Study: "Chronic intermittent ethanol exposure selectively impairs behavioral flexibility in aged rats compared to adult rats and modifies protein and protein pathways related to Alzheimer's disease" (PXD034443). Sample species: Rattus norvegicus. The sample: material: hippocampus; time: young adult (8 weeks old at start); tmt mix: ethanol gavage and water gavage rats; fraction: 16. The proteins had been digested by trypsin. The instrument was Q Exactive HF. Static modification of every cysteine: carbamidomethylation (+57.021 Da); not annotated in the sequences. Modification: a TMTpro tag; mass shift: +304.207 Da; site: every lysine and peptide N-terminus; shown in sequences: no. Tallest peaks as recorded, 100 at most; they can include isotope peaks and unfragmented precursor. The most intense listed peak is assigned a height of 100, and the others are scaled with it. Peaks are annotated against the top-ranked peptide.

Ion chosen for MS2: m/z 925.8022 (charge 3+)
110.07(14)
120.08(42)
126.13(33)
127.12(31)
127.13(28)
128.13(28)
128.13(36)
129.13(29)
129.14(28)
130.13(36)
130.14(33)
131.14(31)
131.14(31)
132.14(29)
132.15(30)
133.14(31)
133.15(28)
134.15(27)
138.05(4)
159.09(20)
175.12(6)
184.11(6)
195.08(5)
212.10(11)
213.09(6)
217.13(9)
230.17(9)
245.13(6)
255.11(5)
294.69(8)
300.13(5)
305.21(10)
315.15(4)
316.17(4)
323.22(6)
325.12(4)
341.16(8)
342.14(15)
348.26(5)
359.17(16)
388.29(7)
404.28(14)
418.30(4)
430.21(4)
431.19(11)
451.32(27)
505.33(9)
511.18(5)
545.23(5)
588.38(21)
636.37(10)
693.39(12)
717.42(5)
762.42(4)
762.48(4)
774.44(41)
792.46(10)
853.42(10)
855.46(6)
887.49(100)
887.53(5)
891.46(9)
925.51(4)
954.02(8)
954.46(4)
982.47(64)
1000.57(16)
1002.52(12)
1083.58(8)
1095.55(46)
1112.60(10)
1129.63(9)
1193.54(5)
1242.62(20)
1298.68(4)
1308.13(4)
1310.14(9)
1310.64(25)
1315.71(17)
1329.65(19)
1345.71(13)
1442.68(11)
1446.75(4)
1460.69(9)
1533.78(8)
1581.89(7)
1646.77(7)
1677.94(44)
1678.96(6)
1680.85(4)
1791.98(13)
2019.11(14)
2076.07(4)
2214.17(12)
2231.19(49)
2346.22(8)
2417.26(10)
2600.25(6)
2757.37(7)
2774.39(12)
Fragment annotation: y1 at 451.32, y2 at 588.38, y2++ at 294.69, y3 at 717.42, y4 at 774.44, y5 at 887.53, y7 at 1129.63, y8 at 1315.71, y9 at 1446.75, y10 at 1533.78, y11 at 1680.85, b1 at 404.28, b2 at 505.33, b3 at 636.37, b4 at 693.39, b5 at 853.42, b6 at 982.47, b7 at 1095.55, b8 at 1242.62, b9 at 1329.65, b10 at 1460.69, b11 at 1646.77, y7-NH3 at 1112.60, y8-NH3 at 1298.68, b10-H2O at 1442.68, a6 at 954.46, internal-WQ at 315.15, Imm-H at 110.07, Imm-F at 120.08, Imm-W at 159.09, intact tag at 305.21, reporter at 126.13, reporter at 127.12, reporter at 127.13, reporter at 128.13, reporter at 128.13, reporter at 129.13, reporter at 129.14, reporter at 130.13, reporter at 130.14, reporter at 131.14, reporter at 131.14, reporter at 132.14, reporter at 132.15, reporter at 133.14, reporter at 133.15, reporter at 134.15
Peptide matches:
#1 VTMGCEIFSMWQNLGEHK - near certain, 99%
Modifications: only the fixed ones
Molecular formula: C110[13C]14H193N27[15N]4O34S3
Calculated monoisotopic mass: 2774.3839 Da
Explained intensity: 62%
Measured neutral mass: 2774.385 Da
Residues whose order the peaks leave open: Q12-N13